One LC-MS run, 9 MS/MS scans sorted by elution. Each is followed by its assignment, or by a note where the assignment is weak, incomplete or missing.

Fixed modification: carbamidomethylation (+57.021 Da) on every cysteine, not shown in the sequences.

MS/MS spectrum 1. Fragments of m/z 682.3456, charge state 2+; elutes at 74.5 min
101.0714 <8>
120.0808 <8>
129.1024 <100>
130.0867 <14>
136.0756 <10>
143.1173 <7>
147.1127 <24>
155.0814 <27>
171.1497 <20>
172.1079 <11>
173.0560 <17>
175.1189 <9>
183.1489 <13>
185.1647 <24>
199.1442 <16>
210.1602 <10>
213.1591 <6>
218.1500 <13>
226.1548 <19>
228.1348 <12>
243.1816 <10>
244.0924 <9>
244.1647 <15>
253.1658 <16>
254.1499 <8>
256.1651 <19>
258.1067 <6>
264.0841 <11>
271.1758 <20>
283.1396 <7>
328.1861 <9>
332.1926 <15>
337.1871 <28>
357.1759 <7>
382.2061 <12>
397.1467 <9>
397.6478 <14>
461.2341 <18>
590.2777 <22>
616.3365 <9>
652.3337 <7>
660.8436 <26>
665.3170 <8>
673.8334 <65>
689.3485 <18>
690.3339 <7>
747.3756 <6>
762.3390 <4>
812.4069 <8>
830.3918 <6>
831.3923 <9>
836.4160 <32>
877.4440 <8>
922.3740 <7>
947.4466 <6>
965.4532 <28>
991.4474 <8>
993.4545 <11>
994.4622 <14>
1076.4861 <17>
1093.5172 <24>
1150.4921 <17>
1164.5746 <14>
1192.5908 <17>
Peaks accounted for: imm. Q = 101.0714 | imm. F = 120.0808 | y1-H2O = 129.1024 | y1-NH3 = 130.0867 | y1 = 147.1127 | b1 = 172.1079 | y2 = 218.1500 | a2 = 243.1816 | b2-H2O = 253.1658 | b2-NH3 = 254.1499 | b2 = 271.1758 | y3 = 332.1926 | int VQE = 357.1759 | b3-NH3 = 382.2061 | y4 = 461.2341 | y5 = 590.2777 | prec-NH3++ = 673.8334 | y6 = 689.3485 | y7 = 836.4160 | y8-H2O = 947.4466 | y8 = 965.4532 | y9-NH3 = 1076.4861 | y9 = 1093.5172 | y10 = 1192.5908
Ranked matches:
1. (carb)-KVQEFVEENAK (90%)

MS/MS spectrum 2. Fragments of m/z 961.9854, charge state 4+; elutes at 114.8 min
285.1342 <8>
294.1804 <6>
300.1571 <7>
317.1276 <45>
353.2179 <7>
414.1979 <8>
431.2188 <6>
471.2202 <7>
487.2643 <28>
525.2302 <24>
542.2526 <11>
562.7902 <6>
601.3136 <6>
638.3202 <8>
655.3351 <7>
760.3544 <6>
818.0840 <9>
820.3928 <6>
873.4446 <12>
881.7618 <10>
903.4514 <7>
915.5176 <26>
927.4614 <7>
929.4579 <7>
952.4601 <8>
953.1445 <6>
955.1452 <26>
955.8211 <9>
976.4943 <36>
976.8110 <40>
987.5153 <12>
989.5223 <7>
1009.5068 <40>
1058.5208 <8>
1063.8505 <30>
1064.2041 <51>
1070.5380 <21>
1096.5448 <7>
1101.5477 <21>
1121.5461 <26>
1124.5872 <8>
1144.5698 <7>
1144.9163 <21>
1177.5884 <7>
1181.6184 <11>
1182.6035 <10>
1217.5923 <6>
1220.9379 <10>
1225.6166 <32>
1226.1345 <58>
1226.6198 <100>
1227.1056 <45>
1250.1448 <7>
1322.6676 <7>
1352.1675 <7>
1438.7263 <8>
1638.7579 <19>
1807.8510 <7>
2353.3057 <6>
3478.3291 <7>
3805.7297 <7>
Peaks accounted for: b3 = 300.1571 | b4 = 414.1979 | int LDNQ = 471.2202 | y4 = 487.2643 | b5-NH3 = 525.2302 | b5 = 542.2526 | y10++ = 562.7902 | y5 = 601.3136 | b6-NH3 = 638.3202 | b6 = 655.3351 | b26+++ = 953.1445 | y27+++ = 976.4943 | y9 = 987.5153 | y28+++ = 1009.5068 | y19++ = 1058.5208 | y29+++ = 1063.8505 | y30+++ = 1101.5477 | y10 = 1124.5872 | y11 = 1181.6184 | b25-NH3++ = 1352.1675 | y13 = 1438.7263
Ranked matches:
1. ALDNQLYVATISPARDDNATYIAWGHSTVVNPWGK with an M+1 precursor (90%)

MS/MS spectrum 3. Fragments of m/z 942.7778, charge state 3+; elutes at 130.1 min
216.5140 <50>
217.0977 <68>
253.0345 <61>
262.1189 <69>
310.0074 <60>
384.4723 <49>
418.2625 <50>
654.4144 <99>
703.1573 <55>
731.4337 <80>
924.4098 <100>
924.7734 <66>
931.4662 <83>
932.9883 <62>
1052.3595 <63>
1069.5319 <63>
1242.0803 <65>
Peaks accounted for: b2 = 262.1189 | y7 = 731.4337 | y16++ = 931.4662 | y18++ = 1069.5319
Ranked matches:
1. FNDYFEFPREIDMEPYTELGLAK with an M+2 precursor (60%)

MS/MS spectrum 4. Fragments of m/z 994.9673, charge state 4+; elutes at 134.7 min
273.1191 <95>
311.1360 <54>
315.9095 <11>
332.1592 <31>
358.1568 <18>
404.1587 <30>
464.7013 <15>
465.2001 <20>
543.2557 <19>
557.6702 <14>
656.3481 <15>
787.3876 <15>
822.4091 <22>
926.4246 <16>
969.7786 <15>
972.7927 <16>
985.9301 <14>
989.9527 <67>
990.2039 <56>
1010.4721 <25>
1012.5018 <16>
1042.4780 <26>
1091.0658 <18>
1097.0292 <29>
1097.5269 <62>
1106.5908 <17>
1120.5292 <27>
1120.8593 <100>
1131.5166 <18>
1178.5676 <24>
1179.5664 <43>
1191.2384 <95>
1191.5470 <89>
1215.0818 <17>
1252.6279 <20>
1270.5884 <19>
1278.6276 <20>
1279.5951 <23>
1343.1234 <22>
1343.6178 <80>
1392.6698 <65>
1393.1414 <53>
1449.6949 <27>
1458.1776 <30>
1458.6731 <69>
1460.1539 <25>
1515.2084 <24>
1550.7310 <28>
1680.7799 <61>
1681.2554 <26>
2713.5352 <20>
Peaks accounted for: b3 = 273.1191 | int PYA = 332.1592 | b4 = 404.1587 | int PNPYA = 543.2557 | y6 = 822.4091 | prec-NH3++++ = 989.9527 | prec-NH3++++ isotope = 990.2039 | b10-NH3 = 1042.4780 | y18++ = 1097.0292 | y18++ isotope = 1097.5269 | y28+++ = 1120.5292 | y28+++ isotope = 1120.8593 | y9 = 1131.5166 | y19++ = 1178.5676 | y22++ = 1343.1234 | y22++ isotope = 1343.6178 | y23++ = 1392.6698 | y24++ = 1458.1776 | y24++ isotope = 1458.6731
Ranked matches:
1. QSGMPNPYAIMVEEAYGLDKMEFLQGHDNEQIYR with an M+3 precursor (70%)
2. QSGMPNPYAIMVEEAYGLDKMEFLQ(deam)GHDNEQIYR with an M+2 precursor (15%)
Deamidation and a 13C precursor both add about 1 Da.

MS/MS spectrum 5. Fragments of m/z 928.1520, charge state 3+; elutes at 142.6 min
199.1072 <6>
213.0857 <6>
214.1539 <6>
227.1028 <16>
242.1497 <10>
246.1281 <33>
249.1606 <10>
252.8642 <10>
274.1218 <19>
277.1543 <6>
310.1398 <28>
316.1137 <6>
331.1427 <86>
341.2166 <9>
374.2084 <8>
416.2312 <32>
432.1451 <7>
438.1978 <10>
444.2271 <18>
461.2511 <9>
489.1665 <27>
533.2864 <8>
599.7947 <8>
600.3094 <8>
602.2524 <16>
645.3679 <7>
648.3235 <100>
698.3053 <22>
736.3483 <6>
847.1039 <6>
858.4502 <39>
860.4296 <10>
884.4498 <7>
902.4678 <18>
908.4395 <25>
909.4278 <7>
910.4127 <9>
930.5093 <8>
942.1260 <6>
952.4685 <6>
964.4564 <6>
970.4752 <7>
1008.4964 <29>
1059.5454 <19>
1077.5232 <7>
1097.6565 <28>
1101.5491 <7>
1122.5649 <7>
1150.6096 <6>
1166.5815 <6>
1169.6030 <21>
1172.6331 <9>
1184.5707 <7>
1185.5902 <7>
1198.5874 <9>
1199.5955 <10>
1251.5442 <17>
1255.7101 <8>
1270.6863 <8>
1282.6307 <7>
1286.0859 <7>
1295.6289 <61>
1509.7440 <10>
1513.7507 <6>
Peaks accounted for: int AVA = 242.1497 | a2 = 246.1281 | b2 = 274.1218 | int EDA = 316.1137 | b3 = 331.1427 | a4 = 416.2312 | b4 = 444.2271 | y3 = 461.2511 | y5 = 645.3679 | y8 = 930.5093 | b9 = 964.4564 | y9 = 1059.5454 | y21++ = 1169.6030 | y10 = 1172.6331
Ranked matches:
1. CLGIPNTAHFANVTLIEDAVALWQK with an M+1 precursor (90%)

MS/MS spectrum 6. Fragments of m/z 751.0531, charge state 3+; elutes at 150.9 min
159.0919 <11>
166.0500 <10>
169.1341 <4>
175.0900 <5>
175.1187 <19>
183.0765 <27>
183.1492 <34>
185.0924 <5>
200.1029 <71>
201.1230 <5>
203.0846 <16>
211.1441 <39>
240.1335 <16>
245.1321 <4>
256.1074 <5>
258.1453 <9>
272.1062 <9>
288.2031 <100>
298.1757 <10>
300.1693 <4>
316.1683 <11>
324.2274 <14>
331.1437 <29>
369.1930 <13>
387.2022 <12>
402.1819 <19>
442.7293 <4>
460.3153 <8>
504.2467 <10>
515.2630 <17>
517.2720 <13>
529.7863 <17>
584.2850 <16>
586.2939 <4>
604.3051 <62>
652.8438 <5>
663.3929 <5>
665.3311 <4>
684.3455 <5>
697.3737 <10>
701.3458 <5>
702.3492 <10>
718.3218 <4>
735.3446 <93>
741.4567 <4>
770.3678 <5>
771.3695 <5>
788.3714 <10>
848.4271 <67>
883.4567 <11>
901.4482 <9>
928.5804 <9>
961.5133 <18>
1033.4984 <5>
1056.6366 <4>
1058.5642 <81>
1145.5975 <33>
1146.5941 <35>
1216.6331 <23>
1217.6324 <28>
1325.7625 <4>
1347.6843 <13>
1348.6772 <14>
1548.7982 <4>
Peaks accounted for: imm. W = 159.0919 | y1 = 175.1187 | b2-NH3 = 183.0765 | b2 = 200.1029 | y2 = 288.2031 | int SPL = 298.1757 | int MAL = 316.1683 | int PLI = 324.2274 | b3 = 331.1437 | int ALW(ox) = 387.2022 | b4 = 402.1819 | b5 = 515.2630 | b7-H2O = 770.3678 | b7 = 788.3714 | b8-H2O = 883.4567 | b8 = 901.4482
Ranked matches:
1. AQMALW(ox)AIMASPLIM(ox)STDLR (20%)
2. AQMALW(ox)AIM(ox)ASPLIMSTDLR (15%)
Same sequence; the site is what is uncertain.

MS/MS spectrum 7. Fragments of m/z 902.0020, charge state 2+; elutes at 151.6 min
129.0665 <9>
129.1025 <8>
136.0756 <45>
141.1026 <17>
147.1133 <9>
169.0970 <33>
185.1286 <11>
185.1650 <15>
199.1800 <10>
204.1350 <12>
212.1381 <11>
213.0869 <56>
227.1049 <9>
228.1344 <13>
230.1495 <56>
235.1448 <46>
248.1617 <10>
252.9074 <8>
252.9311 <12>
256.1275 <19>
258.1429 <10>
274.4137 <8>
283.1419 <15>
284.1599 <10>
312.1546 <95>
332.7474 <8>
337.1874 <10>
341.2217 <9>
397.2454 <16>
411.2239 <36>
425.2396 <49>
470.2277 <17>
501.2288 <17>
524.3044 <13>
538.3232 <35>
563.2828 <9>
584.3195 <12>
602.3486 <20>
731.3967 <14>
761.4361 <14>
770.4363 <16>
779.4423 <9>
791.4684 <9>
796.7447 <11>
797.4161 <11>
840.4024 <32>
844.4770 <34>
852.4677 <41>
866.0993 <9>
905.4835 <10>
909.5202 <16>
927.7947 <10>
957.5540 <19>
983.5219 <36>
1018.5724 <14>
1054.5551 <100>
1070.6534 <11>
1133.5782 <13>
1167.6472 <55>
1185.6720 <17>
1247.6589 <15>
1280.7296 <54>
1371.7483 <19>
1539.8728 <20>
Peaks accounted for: y1-H2O = 129.1025 | imm. Y = 136.0756 | y1 = 147.1133 | y2 = 204.1350 | a2 = 235.1448 | int PAS = 256.1275 | int ASV = 258.1429 | int PASVD = 470.2277 | y6 = 602.3486 | y7 = 731.3967 | y15-H2O++ = 761.4361 | y15++ = 770.4363 | y8 = 844.4770 | y9 = 957.5540 | y10 = 1070.6534 | y11-H2O = 1167.6472 | y11 = 1185.6720 | y15 = 1539.8728
Ranked matches:
1. YVPASVDLILEGILDGK with an M+1 precursor (99%)

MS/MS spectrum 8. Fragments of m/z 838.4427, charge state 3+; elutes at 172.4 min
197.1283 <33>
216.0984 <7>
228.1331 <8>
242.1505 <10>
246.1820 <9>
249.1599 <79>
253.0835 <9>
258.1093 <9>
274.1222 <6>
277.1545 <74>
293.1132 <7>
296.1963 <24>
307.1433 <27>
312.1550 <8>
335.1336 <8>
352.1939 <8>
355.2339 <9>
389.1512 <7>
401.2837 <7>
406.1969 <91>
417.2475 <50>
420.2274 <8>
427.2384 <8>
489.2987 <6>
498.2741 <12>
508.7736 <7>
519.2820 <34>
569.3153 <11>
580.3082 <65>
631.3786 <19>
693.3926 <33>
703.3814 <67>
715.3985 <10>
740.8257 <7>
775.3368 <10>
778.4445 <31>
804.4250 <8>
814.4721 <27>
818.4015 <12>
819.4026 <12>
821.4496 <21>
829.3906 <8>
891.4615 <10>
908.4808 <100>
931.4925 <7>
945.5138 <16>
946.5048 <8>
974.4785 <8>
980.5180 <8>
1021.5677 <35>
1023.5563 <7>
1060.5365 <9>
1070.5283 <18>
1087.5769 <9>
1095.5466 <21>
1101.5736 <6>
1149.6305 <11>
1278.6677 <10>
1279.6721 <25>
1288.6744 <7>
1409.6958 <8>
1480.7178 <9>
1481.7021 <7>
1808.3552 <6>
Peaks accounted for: int PV = 197.1283 | int SQ = 216.0984 | int QL = 242.1505 | y2 = 246.1820 | a2 = 249.1599 | int EQ = 258.1093 | int MAA = 274.1222 | b2 = 277.1545 | int YE = 293.1132 | int PVV = 296.1963 | int YGN = 335.1336 | b3 = 406.1969 | y4 = 417.2475 | int PVVM = 427.2384 | int PVVMA = 498.2741 | b4 = 519.2820 | int PVVMAA = 569.3153 | y5 = 580.3082 | y6 = 693.3926 | b6 = 715.3985 | y7-NH3 = 804.4250 | b7 = 814.4721 | y7 = 821.4496 | y8-NH3 = 891.4615 | y8 = 908.4808 | b8 = 945.5138 | y9 = 1021.5677 | b10 = 1087.5769 | y10 = 1149.6305 | y11 = 1278.6677 | y11 isotope = 1279.6721
Ranked matches:
1. LYELPVVMAAM(ox)EQLSQIYGNVK with an M+1 precursor (90%)

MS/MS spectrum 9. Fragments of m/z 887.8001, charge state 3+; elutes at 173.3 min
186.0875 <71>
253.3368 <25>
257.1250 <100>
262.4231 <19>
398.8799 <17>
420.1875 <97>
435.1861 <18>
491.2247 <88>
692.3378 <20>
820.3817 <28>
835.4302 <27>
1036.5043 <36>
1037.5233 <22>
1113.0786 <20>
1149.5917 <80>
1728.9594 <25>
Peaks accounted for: b2 = 186.0875 | b3 = 257.1250 | b4 = 420.1875 | b5 = 491.2247 | b8 = 820.3817 | y8 = 1036.5043 | y9 = 1149.5917
Ranked matches:
1. (carb)-AAAYALESLPVVNAVIEDNQIVYR (40%)

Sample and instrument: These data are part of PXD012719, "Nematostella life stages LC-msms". The sample derives from Nematostella vectensis. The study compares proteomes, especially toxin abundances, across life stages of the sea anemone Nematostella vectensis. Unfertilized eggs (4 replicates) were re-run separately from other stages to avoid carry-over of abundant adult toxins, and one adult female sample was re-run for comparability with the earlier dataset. The digest was prepared with trypsin. These are HCD spectra acquired on Q Exactive.